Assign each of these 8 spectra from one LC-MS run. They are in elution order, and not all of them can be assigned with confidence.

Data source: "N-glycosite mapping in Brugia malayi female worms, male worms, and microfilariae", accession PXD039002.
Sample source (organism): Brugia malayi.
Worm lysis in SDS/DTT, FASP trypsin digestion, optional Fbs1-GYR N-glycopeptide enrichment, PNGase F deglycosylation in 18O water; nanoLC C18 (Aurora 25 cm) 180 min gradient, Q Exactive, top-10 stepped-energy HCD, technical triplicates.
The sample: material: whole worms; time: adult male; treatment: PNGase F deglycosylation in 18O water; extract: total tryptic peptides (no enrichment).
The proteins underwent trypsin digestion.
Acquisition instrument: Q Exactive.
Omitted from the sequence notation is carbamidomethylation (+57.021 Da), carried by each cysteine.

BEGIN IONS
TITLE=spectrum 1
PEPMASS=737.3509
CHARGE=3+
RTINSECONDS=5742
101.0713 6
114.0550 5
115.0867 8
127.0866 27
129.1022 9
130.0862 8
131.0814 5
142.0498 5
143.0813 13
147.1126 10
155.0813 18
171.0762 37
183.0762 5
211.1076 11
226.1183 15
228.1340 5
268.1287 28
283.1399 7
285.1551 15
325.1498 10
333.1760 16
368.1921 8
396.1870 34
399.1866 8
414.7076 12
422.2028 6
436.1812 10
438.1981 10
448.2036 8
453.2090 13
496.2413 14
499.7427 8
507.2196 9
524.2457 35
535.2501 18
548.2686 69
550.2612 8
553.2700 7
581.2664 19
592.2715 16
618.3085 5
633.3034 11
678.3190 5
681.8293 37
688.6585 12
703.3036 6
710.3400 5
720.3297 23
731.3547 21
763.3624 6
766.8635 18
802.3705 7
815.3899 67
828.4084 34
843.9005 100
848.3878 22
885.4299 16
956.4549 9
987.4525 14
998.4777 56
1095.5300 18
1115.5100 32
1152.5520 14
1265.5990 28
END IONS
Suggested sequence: GAP[Oxidation]GPQGPP[Oxidation]GPP[Oxidation]GPP[Oxidation]GPP[Oxidation]GLDGEK
P(correct): 0.40
Could also be: GAPGP[Oxidation]QGPP[Oxidation]GPP[Oxidation]GPP[Oxidation]GPP[Oxidation]GLDGEK - 0.25
Explained peaks (first sequence):
mz,ion
101.07,a2
127.09,int. GP-CO
129.10,y1-H2O
130.09,y1-NH3
143.08,int. P[Oxidation]G-CO
147.11,y1
155.08,int. GP
171.08,int. P[Oxidation]G
211.11,int. PP[Oxidation]
226.12,int. PQ
268.13,int. P[Oxidation]GP
283.14,int. GPQ
325.15,int. GPP[Oxidation]G
333.18,y3
368.19,a5
396.19,b5
399.19,int. P[Oxidation]GLD
414.71,y8^2
438.20,int. P[Oxidation]GPP[Oxidation]G
448.20,y4
453.21,int. P[Oxidation]GPQG
496.24,int. PP[Oxidation]GLD
499.74,y10^2
507.22,b6-NH3
524.25,b6
535.25,int. PP[Oxidation]GPP[Oxidation]G
548.27,y11^2
550.26,int. P[Oxidation]GPQGP
553.27,a7
581.27,b7
618.31,y6
633.30,y13^2
678.32,b8
681.83,y14^2
710.34,y15^2
731.35,y7
766.86,y16^2
815.39,y17^2
828.41,y8
843.90,y18^2
848.39,b10
885.43,y9
956.45,y20^2
998.48,y10
1095.53,y11
1115.51,b13
1152.55,y12
1265.60,y13

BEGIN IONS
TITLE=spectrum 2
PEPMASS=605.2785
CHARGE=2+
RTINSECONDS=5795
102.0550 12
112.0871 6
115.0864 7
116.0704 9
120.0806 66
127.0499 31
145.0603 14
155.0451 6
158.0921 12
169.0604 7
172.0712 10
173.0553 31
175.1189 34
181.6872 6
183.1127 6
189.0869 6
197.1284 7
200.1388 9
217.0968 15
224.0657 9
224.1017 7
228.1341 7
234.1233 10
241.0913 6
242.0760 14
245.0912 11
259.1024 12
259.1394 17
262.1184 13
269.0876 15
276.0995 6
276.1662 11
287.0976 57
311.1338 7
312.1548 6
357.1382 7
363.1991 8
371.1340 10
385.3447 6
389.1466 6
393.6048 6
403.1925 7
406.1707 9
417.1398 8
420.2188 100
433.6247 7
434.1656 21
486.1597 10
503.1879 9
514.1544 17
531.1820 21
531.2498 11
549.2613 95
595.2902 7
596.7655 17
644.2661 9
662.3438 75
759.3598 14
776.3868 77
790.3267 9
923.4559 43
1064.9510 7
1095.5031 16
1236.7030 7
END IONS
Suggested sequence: N[Deamidated]GNFNLEGSTR
P(correct): 0.70
Could also be: NGN[Deamidated]FNLEGSTR - 0.25
Species: Brugia malayi
Explained peaks (first sequence):
mz,ion
102.06,imm. E
112.09,imm. R-NH3
120.08,imm. F
145.06,a2
155.05,b2-H2O
158.09,y1-NH3
172.07,int. GN
173.06,b2
175.12,y1
189.09,int. ST
200.14,int. NL-CO
228.13,int. NL
234.12,int. NF-CO
259.10,a3
259.14,y2-NH3
262.12,int. NF
269.09,b3-H2O
276.17,y2
287.10,b3
363.20,y3
403.19,y4-NH3
406.17,a4
417.14,b4-NH3
420.22,y4
434.17,b4
531.18,b5-NH3
531.25,y5-H2O
549.26,y5
596.77,parent-NH3^2
644.27,b6-NH3
662.34,y6
759.36,y7-NH3
776.39,y7
790.33,b7
923.46,y8

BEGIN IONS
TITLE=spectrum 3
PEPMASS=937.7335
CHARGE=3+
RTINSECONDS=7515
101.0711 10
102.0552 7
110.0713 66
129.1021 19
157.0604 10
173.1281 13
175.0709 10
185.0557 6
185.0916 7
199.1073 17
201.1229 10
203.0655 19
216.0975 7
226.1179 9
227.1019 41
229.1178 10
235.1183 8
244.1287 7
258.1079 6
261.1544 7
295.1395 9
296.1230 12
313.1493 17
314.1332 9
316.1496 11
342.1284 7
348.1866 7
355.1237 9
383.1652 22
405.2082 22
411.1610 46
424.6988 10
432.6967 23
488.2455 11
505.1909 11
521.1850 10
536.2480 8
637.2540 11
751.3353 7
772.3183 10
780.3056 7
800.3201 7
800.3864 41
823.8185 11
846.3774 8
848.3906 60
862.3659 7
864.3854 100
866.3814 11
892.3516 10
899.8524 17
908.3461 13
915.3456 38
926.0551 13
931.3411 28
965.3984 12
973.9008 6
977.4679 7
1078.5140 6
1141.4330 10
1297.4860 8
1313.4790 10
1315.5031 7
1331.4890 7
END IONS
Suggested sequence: DSAHPEYDP[Oxidation]ESSIDSSTIP[Oxidation]SQMGSNK
P(correct): 0.75
Could also be: nothing close
Explained peaks:
mz,ion
101.07,imm. Q
102.06,imm. E
110.07,imm. H
129.10,y1-H2O
173.13,int. SI-CO
175.07,a2
185.06,b2-H2O
199.11,int. PE-CO
201.12,int. SI
203.07,b2
216.10,int. SQ
227.10,int. PE
229.12,int. ID
235.12,int. HP
244.13,y2-NH3
261.15,y2
316.15,int. SID
348.19,y3
383.17,a4
405.21,y4
411.16,b4
432.70,y8^2
505.19,int. PEYD
521.19,int. EYDP[Oxidation]
536.25,y5
637.25,b6
751.34,y7
772.32,a7
780.31,b14^2
800.32,b7
823.82,b15^2
846.38,y8-H2O
864.39,y8
915.35,b8
965.40,b18-H2O^2
977.47,y9
1078.51,y10
1313.48,b12-H2O
1331.49,b12

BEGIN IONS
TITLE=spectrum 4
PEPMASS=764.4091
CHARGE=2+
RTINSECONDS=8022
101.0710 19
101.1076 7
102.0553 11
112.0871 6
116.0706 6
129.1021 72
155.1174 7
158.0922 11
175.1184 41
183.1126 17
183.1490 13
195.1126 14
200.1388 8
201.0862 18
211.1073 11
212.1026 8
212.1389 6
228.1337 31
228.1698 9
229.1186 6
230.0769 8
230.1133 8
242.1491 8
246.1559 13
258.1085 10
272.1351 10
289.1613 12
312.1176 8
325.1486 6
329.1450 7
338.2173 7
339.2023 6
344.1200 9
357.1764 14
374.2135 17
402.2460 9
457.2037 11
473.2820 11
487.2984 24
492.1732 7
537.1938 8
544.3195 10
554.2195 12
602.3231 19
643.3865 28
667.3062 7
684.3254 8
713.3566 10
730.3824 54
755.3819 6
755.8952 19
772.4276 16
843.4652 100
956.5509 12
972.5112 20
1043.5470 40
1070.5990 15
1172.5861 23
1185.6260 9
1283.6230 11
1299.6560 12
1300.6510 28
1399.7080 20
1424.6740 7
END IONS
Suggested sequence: LNNDNLIQDLQAR at M+1
P(correct): 0.90
Could also be: nothing close
Mods: none
Bond coverage: 11 of 12
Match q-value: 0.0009
Species: Brugia malayi
Stretches of unproven order: L1-N2
Explained peaks:
mz,ion
101.07,imm. Q
112.09,imm. R-NH3
158.09,y1-NH3
175.12,y1
200.14,a2
211.11,b2-NH3
228.13,b2
229.12,int. DL
230.08,int. ND
242.15,int. IQ
246.16,y2
325.15,b3-NH3
344.12,int. NND
357.18,int. IQD
374.21,y3
457.20,b4
487.30,y4
554.22,b5-NH3
602.32,y5
667.31,b6-NH3
684.33,b6
713.36,y6-NH3
730.38,y6
755.38,parent-NH3^2
843.47,y7
956.55,y8
1070.60,y9
1185.63,y10
1299.66,y11
1300.65,y11 13C

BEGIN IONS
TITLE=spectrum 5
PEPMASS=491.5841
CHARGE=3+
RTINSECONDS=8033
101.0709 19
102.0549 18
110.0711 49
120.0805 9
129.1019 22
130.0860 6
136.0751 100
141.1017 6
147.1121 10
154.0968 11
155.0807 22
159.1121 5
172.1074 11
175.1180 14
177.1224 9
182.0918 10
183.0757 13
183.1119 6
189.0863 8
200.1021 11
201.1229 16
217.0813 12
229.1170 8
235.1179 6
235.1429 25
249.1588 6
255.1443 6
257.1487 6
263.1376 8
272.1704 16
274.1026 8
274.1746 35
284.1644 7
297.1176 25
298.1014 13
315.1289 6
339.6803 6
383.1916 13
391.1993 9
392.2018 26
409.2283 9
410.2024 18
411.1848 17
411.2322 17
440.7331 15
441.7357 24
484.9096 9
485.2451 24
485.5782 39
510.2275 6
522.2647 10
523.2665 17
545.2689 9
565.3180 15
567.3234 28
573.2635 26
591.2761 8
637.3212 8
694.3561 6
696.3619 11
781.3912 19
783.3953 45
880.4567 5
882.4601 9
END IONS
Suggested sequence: QADLYVSEGVHPR at M+2
P(correct): 0.99
Could also be: nothing close
Mods: none
Bond coverage: 10 of 12
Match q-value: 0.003
Species: Brugia malayi
Stretches of unproven order: Q1-A2, G9-V10
Explained peaks:
mz,ion
101.07,a1
102.05,imm. E
110.07,imm. H
136.08,imm. Y
172.11,a2
175.12,y1
182.09,b2-H2O
183.08,b2-NH3
189.09,int. SE-CO
200.10,b2
201.12,int. DL-CO
217.08,int. SE
229.12,int. DL
235.12,int. HP
235.14,int. YV-CO
255.14,y2-NH3
263.14,int. YV
272.17,y2
274.10,int. SEG
297.12,b3-H2O
298.10,b3-NH3
315.13,b3
391.20,y7^2
392.20,y3-NH3
409.23,y3
410.20,b4-H2O
411.18,b4-NH3
440.73,y8^2
484.91,parent-H2O^3
485.25,parent-H2O^3 13C
485.58,parent-H2O^3 13C2
522.26,y9^2
565.32,y5
573.26,b5-H2O
591.28,b5
694.36,y6
781.39,y7
880.46,y8

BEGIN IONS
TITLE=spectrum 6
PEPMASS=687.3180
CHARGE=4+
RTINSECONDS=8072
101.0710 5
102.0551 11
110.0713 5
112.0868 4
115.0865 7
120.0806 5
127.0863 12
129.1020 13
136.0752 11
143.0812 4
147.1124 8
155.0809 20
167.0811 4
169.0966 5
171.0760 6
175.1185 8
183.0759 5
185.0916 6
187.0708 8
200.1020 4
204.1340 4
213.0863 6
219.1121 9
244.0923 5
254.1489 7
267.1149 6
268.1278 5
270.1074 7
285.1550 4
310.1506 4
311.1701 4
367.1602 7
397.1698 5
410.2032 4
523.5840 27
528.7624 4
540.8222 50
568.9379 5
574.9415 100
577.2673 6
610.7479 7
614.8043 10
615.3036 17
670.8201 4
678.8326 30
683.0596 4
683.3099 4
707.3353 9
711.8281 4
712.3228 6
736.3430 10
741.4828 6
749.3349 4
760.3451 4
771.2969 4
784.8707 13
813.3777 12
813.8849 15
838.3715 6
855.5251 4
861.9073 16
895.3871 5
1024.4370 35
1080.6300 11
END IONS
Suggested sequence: GPVGPP[Oxidation]GEMGEPGPDGAP[Oxidation]GRP[Oxidation]GSP[Oxidation]GRDGK
P(correct): 0.65
Could also be: nothing close
Explained peaks:
mz,ion
102.06,imm. E
112.09,imm. R-NH3
127.09,a2
129.10,y1-H2O
143.08,int. P[Oxidation]G-CO
147.11,y1
155.08,b2
171.08,int. P[Oxidation]G
185.09,int. AP[Oxidation]
187.07,int. GE
204.13,y2
213.09,int. PD
244.09,int. DGA
254.15,b3
268.13,int. GPP[Oxidation]
270.11,int. GPD
311.17,b4
367.16,int. PGPD
397.17,int. PP[Oxidation]GE
410.20,y12^3
523.58,y16^3
574.94,y18^3
614.80,y12^2
678.83,y14^2
683.06,parent-NH3^4
683.31,parent-NH3^4 13C
707.34,b8
736.34,y15^2
784.87,y16^2
813.38,y17^2
813.88,y17^2 13C
838.37,b9
861.91,y18^2
895.39,b10
1024.44,b11

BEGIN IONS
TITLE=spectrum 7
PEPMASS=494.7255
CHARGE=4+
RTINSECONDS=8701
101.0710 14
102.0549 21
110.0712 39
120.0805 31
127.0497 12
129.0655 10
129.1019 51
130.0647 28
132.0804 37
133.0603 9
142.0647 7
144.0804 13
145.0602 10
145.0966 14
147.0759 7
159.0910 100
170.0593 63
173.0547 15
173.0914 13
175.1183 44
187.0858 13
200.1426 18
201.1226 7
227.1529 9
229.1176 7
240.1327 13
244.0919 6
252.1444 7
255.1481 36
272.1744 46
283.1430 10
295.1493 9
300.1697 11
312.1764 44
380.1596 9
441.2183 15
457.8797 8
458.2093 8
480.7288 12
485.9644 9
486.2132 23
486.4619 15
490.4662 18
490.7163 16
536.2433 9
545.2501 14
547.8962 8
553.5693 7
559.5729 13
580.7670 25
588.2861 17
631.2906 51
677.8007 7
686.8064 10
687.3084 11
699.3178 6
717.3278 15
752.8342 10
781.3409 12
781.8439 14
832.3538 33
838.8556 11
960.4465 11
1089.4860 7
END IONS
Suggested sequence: WLDGN[Deamidated]QTAEKDEFEHR
P(correct): 0.90
Could also be: WLDGNQ[Deamidated]TAEKDEFEHR - 0.05
Mods: deamidation on N5
Bond coverage: 13 of 15
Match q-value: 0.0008
Stretches of unproven order: W1-L2, N5-Q6
Explained peaks (first sequence):
mz,ion
101.07,imm. Q
102.05,imm. E
110.07,imm. H
120.08,imm. F
145.06,int. DG-CO
145.10,int. TA-CO
159.09,imm. W
173.05,int. DG
173.09,int. TA
175.12,y1
201.12,int. LD-CO
229.12,int. LD
244.09,int. N[Deamidated]Q
272.17,a2
295.15,y2-NH3
300.17,b2
312.18,y2
441.22,y3
480.73,y7^2
490.47,parent-NH3^4
490.72,parent-NH3^4 13C
536.24,y8-H2O^2
545.25,y8^2
559.57,y14^3
580.77,y9^2
588.29,y4
631.29,y10^2
686.81,y11-NH3^2
687.31,y11-NH3^2 13C
699.32,y5-H2O
717.33,y5
752.83,y12^2
781.34,y13^2
781.84,y13^2 13C
832.35,y6
838.86,y14^2
960.45,y7
1089.49,y8

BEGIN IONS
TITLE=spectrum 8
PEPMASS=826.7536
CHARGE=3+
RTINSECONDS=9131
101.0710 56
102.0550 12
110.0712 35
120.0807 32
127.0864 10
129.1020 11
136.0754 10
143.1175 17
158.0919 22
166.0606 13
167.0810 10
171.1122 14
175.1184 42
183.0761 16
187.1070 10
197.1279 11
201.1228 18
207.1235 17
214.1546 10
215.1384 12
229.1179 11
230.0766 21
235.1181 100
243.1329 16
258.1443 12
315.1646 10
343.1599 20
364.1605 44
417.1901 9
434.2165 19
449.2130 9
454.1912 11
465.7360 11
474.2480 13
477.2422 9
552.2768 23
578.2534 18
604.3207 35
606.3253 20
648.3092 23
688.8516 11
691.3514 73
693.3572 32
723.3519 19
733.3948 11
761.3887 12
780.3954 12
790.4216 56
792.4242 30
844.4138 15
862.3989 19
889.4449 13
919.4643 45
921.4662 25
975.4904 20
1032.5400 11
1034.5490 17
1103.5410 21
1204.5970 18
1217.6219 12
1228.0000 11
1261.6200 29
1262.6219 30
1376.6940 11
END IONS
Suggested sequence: VDPHEINGLQIGGDLEVSGIQMR at M+1
P(correct): 0.99
Could also be: nothing close
Mods: none
Bond coverage: 13 of 22
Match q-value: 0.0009
Species: Brugia malayi
Stretches of unproven order: V1-H4, I6-G8, G13-D14, V17-S18, G19-I20, Q21-M22
Explained peaks:
mz,ion
101.07,imm. Q
102.06,imm. E
110.07,imm. H
143.12,int. GL-CO
158.09,y1-NH3
171.11,int. GL
175.12,y1
187.11,a2
201.12,int. DL-CO
207.12,int. PH-CO
215.14,int. EI-CO
229.12,int. DL
230.08,int. GGD
235.12,int. PH
243.13,int. EI
258.14,int. SGI
343.16,int. IGGD
364.16,int. PHE
417.19,y3-NH3
434.22,y3
449.21,b4
477.24,int. PHEI
552.28,b10^2
578.25,b5
604.32,y5
648.31,int. PHEING
723.35,b14^2
790.42,y7
844.41,b16^2
862.40,b8
919.46,y8
975.49,b9
1032.54,y9
1103.54,b10
1204.60,y11
1261.62,y12
1262.62,y12 13C